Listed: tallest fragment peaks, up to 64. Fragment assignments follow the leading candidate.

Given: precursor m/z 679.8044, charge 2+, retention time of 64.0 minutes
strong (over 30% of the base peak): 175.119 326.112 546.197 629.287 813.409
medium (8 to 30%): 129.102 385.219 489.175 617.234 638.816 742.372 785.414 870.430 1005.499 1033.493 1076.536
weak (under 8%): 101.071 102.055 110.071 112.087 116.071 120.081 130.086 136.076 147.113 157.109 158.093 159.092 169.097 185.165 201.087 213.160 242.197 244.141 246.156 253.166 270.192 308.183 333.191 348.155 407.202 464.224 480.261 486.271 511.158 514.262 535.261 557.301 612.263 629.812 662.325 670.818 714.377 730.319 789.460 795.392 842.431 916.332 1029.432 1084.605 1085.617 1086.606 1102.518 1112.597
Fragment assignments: y1 +R (175.119); y2 +C[Trioxidation] (326.112); y3 +Y (489.175); y4 +G (546.197); y5 +A (617.234); y6 +L (730.319); b2 +RL (270.192); b3 +D (385.219); b4 +E (514.262); b5 +D (629.287); b6 +L (742.372); b7 +A (813.409); b8 +G (870.430); b9 +Y (1033.493); y1-H2O (157.109); y1-NH3 (158.093); b2-NH3 (253.166); b5-NH3 (612.263); b7-H2O (795.392); a2 (242.197); a6 (714.377); a7 (785.414); a8 (842.431); a9 (1005.499); imm E (102.055); imm R-NH3 (112.087); imm Y (136.076)
Proposed sequence: RLDEDLAGYC[Trioxidation]R (probable)
Formula: C54H87N17O22S
Calculated mass: 1357.5932 Da
Matched intensity: 73%
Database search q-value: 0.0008
Precursor neutral mass: 1357.594 Da
Residues the ladder does not order: R1-L2

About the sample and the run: The sample analysed here came from Mus musculus. Sample details: genotype: wild type; material: forebrain; extract: integral membrane fraction (carbonate-extracted); time: adult. The digesting enzyme was trypsin.